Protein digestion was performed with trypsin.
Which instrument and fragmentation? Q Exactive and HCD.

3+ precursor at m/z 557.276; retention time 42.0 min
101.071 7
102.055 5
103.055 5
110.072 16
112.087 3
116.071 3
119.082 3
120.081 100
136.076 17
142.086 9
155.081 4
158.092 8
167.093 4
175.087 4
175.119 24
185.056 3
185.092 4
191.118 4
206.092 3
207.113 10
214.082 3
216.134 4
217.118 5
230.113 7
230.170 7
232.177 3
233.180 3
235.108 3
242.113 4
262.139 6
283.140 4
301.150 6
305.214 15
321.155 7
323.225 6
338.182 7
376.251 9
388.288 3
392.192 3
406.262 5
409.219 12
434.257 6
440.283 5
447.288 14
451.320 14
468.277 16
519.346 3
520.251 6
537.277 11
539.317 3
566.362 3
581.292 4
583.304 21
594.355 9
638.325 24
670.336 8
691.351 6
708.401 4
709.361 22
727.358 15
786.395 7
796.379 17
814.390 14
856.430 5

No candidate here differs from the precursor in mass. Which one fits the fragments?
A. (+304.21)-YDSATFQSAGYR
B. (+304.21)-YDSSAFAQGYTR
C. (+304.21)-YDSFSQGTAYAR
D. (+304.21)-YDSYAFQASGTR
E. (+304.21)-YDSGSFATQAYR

(E)

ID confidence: 99%
Fragment matches: y1 (175.119) | y2 (338.182) | y3 (409.219) | y4 (537.277) | y5 (638.325) | y6 (709.361) | y7 (856.430) | b1 (468.277) | b2 (583.304) | b3 (670.336) | b4 (727.358) | b5 (814.390) | y1-NH3 (158.092) | y2-NH3 (321.155) | y3-NH3 (392.192) | y4-NH3 (520.251) | y6-H2O (691.351) | b5-H2O (796.379) | a1 (440.283) | a5 (786.395) | int. SF-CO (207.113) | int. TQ (230.113) | int. SF (235.108) | int. ATQ-H2O (283.140) | int. ATQ (301.150) | Q immonium (101.071) | R-NH3 immonium (112.087) | F immonium (120.081) | Y immonium (136.076) | whole tag (305.214)